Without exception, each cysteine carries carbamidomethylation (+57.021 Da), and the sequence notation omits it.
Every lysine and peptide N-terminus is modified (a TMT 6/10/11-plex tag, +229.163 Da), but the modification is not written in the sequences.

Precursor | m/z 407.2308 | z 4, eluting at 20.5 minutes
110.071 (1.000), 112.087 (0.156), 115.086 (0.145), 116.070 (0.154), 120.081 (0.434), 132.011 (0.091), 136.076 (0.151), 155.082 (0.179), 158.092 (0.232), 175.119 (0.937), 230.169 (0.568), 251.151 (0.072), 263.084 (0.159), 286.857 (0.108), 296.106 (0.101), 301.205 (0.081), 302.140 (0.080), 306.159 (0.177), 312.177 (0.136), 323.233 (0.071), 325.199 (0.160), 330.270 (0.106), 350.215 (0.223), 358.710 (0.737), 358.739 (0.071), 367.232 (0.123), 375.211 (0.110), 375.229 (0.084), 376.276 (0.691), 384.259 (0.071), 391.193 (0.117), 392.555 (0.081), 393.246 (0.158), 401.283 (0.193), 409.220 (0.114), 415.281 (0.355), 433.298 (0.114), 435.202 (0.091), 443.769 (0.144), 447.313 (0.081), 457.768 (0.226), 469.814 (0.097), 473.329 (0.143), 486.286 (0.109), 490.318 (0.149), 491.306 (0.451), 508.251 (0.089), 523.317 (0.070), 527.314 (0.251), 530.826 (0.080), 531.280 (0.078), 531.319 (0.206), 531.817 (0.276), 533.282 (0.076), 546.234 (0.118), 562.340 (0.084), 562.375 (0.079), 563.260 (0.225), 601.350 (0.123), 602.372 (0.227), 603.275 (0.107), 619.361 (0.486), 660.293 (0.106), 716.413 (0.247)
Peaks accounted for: 110.071 (imm(H)); 112.087 (imm(R-NH3)); 158.092 (y1-NH3); 175.119 (y1); 230.169 (intact tag); 302.140 (y5++); 358.739 (b2++); 391.193 (y3); 415.281 (b3++); 603.275 (y5); 660.293 (y6)
Sequence: EKLHGPDSER - very strong
Theoretical neutral mass: 1624.8939 Da | Bonds covered: 6 of 9 | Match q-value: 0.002 | Protein match: Protein kinase C and casein kinase II substrate protein 3 (Pacsin3, Q99JB8) | Location: 100-109 | Protein's organism: Mus musculus | Residues the ladder does not order: E1-K2, P6-D7, S8-E9

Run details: The sample is from Mus musculus. The proteins underwent trypsin digestion. Which instrument and fragmentation? Orbitrap Exploris 240 and HCD.